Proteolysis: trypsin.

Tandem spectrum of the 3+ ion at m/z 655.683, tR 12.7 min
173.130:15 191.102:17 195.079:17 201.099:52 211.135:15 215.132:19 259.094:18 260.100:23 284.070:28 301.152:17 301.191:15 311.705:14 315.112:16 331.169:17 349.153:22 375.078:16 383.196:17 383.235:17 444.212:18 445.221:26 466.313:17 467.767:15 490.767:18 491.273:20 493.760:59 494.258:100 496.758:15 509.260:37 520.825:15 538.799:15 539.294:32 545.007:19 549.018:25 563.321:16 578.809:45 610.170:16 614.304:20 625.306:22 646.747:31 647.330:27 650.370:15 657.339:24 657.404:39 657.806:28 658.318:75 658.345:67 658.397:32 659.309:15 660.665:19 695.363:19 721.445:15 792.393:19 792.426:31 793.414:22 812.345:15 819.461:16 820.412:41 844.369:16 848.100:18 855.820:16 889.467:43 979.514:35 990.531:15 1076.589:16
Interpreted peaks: 509.260 y5 | 695.363 y7 +VS | 792.393 y8 +P | 889.467 y9 +P | 445.221 y9++ | 493.760 y10++ +P | 259.094 b2 +EE | 979.514 b9 | 1076.589 b10 +P | 538.799 b10++ | 383.196 b7-H2O++ | 578.809 b11-NH3++ | 301.152 internal VSGG | 466.313 internal LRPV
Shortlist: {"EEAPSLRPVPPPVSGGGYR": 0.90}
Modifications: none | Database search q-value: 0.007 | Neutral mass: 1964.027 Da